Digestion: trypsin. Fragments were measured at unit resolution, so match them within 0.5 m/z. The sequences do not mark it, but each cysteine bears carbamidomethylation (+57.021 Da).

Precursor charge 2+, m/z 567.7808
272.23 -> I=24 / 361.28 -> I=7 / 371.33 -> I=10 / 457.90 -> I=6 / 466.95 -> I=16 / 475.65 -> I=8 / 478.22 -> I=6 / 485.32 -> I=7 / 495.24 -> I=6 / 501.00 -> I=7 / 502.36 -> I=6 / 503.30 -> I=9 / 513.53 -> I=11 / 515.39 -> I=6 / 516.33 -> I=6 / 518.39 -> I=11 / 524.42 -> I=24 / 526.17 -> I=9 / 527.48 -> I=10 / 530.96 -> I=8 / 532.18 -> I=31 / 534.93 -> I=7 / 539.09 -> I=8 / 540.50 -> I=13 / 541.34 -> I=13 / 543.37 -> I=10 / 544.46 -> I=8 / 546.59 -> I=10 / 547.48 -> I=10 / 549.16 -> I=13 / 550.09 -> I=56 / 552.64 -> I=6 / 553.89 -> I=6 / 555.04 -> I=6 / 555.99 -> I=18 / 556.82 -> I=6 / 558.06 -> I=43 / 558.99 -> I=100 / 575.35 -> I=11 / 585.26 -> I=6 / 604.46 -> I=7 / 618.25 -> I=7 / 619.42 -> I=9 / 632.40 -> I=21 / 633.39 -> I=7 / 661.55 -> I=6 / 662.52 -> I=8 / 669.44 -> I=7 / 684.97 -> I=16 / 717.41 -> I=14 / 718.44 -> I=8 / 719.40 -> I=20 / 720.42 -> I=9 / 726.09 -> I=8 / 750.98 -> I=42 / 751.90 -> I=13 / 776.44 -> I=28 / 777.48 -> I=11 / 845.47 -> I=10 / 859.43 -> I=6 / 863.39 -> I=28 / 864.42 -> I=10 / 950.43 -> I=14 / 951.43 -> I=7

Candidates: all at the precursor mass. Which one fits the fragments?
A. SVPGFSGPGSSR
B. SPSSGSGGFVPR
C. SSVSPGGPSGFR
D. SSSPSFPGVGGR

Select B (SPSSGSGGFVPR).

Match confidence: 99%
Matched peaks:
  371.33 y3
  518.39 y4
  575.35 y5
  632.40 y6
  719.40 y7
  776.44 y8
  950.43 y10
  524.42 y11 2+
  503.30 b6
  485.32 b6-H2O
  272.23 y2 or b3
  845.47 y9-H2O or b10-H2O
  863.39 b10 or y9
  558.99 prec-H2O 2+
  633.39 y6 isotope
  720.42 y7 isotope
  777.48 y8 isotope
  951.43 y10 isotope